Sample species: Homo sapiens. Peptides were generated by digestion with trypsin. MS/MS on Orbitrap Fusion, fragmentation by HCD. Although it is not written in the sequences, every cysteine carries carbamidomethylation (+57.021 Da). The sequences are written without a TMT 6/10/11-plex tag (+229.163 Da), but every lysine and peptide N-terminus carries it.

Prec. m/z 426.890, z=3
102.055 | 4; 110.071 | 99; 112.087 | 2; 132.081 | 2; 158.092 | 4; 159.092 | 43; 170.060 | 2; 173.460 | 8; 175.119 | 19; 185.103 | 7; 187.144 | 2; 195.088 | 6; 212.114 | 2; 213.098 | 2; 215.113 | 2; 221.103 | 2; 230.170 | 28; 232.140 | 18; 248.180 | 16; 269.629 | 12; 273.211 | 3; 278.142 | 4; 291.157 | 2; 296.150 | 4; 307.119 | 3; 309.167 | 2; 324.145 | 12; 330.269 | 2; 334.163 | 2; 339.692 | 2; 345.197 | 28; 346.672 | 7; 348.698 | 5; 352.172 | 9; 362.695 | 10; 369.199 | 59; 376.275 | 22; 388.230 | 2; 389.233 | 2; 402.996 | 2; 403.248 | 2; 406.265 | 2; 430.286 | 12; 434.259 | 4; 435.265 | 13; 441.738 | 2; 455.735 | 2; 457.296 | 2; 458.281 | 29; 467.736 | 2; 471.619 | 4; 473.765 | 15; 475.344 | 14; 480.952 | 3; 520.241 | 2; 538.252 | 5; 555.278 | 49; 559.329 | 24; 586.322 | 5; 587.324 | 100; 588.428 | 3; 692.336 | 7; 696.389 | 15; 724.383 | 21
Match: DLEHWHGR (0.99)
Bonds covered: 7 of 7
Stretches of unproven order: none
Marked peaks:
* 587.324 = b3
* 110.071 = immonium H
* 369.199 = y3
* 555.278 = y4
* 159.092 = immonium W
* 458.281 = b2
* 230.170 = tag ion
* 345.197 = b1
* 559.329 = a3
* 724.383 = b4
* 175.119 = y1
* 232.140 = y2
* 696.389 = a4
* 269.629 = y4-NH3 2+
* 430.286 = a2
* 324.145 = int(HW)
* 362.695 = b4 2+
* 352.172 = y3-NH3
* 185.103 = y3 2+
* 692.336 = y5
* 346.672 = y5 2+
* 195.088 = int(HG)
* 538.252 = y4-NH3
* 102.055 = immonium E
* 296.150 = int(HW-CO)
* 278.142 = y4 2+
* 158.092 = y1-NH3
* 215.113 = y2-NH3
* 455.735 = b5 2+
* 467.736 = y7 2+
* 112.087 = immonium R-NH3